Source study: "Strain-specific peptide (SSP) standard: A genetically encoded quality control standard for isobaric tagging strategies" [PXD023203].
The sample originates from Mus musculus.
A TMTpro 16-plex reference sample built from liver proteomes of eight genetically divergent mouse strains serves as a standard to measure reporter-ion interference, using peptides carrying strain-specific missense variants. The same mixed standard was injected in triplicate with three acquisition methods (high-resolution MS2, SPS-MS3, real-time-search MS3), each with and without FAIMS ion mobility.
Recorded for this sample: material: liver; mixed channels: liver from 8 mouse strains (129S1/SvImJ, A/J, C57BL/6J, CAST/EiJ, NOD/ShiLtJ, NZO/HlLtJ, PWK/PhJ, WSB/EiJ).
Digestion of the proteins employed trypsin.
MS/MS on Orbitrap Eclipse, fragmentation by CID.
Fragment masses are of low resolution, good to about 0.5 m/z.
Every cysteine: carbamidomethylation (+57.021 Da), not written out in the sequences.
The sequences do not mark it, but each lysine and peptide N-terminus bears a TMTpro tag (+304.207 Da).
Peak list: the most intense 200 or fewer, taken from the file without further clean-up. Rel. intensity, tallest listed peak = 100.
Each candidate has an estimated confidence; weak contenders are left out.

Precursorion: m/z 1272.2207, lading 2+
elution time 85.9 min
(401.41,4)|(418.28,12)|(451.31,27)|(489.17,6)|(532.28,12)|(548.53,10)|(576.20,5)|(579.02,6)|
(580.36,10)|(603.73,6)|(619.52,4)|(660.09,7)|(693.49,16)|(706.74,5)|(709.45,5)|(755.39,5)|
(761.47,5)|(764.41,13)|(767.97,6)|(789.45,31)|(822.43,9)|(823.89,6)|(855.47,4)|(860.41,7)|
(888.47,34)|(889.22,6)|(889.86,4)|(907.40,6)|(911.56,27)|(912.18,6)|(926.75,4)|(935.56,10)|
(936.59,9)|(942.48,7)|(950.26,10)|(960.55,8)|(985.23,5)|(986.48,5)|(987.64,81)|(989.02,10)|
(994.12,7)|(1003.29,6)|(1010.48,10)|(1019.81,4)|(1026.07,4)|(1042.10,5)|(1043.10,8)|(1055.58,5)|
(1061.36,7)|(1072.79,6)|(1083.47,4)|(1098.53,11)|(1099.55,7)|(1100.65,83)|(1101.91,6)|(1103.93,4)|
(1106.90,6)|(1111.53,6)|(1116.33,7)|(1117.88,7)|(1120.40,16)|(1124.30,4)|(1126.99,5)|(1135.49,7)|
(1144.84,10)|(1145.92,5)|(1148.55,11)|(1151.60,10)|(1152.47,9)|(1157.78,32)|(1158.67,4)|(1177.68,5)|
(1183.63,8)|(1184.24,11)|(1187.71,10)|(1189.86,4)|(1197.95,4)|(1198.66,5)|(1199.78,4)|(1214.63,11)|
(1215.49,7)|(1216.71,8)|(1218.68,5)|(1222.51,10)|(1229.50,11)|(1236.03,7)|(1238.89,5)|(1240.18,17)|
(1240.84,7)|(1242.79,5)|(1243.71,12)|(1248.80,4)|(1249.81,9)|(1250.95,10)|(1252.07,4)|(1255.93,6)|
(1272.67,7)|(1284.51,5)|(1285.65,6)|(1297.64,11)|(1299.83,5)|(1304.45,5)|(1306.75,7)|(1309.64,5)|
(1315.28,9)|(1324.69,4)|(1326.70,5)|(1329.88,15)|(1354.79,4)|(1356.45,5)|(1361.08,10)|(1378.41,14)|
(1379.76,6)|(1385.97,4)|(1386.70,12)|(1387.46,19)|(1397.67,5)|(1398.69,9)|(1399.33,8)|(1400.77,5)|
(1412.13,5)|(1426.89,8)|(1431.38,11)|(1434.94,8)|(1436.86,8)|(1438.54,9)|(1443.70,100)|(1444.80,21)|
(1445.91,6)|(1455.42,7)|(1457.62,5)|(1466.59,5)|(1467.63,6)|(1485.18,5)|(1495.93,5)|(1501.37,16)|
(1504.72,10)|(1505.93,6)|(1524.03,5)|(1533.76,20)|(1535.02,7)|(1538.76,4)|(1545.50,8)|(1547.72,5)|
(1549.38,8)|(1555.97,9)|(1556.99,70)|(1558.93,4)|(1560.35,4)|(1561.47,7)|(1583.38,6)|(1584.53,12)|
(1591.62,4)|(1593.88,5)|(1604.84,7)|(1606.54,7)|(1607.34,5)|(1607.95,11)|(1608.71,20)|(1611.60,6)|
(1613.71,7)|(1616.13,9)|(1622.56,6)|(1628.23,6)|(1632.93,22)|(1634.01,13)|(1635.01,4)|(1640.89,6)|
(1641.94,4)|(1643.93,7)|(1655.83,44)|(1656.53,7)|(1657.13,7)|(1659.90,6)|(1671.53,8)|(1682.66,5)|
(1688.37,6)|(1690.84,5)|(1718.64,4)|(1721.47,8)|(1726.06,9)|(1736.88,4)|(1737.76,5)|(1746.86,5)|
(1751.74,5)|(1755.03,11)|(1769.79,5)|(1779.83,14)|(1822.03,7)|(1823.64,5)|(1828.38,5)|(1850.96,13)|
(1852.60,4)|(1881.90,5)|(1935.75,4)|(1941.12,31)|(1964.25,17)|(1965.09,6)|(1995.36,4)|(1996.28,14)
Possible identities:
  LNAGEVVIGDGGFVFALEK (very high, 99%)
Modifications: only the fixed ones; Matched intensity: 41%; Order not shown by the fragments: G4-E5, G9-G11, G12-F13
Peak identities: 418.28 b1, 451.31 y1, 532.28 b2, 580.36 y2, 693.49 y3, 761.47 a5, 764.41 y4, 789.45 b5, 888.47 b6, 911.56 y5, 987.64 b7, 1010.48 y6, 1100.65 b8, 1157.78 y7 or b9, 1214.63 y8, 1215.49 y8 isotope, 1329.88 b11, 1386.70 y10 or b12, 1443.70 y11, 1444.80 y11 isotope, 1533.76 b13, 1556.99 y12, 1632.93 b14, 1634.01 b14 isotope, 1655.83 y13, 1755.03 y14, 1779.83 b15, 1850.96 b16, 1941.12 y16, 1964.25 b17, 1965.09 b17 isotope